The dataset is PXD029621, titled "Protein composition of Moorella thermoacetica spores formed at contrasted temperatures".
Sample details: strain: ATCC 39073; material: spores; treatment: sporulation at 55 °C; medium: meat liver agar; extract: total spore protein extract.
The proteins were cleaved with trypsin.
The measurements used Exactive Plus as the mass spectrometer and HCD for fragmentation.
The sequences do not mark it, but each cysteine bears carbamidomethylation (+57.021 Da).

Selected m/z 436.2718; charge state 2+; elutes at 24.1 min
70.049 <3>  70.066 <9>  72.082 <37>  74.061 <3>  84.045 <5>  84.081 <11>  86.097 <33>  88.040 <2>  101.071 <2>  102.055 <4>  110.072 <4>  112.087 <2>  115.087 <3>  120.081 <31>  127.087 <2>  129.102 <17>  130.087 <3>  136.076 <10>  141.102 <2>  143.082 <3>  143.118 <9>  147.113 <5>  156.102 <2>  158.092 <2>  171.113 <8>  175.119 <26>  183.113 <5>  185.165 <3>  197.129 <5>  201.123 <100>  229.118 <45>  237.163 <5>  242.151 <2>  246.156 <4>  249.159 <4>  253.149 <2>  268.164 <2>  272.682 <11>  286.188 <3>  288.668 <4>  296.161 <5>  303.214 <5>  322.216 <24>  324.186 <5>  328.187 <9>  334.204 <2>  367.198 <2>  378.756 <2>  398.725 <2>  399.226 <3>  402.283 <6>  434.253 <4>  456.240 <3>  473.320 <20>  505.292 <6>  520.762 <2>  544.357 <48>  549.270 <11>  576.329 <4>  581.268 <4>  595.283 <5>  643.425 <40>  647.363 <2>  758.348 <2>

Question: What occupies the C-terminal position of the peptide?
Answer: Arginine, R.

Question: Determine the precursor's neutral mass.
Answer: Applying (m/z − 1.00728) × 2 yields 870.529 Da.

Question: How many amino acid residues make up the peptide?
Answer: Residues: 8.

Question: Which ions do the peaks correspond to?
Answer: 175.119 -> y1, 303.214 -> y2, 402.283 -> y3, 473.320 -> y4, 237.163 -> y4++, 544.357 -> y5, 272.682 -> y5++, 643.425 -> y6, 322.216 -> y6++, 378.756 -> y7++, 229.118 -> b2, 328.187 -> b3, 399.226 -> b4, 158.092 -> y1-NH3, 286.188 -> y2-NH3, 88.040 -> a1, 201.123 -> a2, 115.087 -> internal AA-CO, 143.082 -> internal AA, 143.118 -> internal VA-CO, 171.113 -> internal VA, 242.151 -> internal VAA, 72.082 -> imm V, 84.081 -> imm K-NH3, 86.097 -> imm L/I, 112.087 -> imm R-NH3

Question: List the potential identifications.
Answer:
- DIVAAVKR [99%]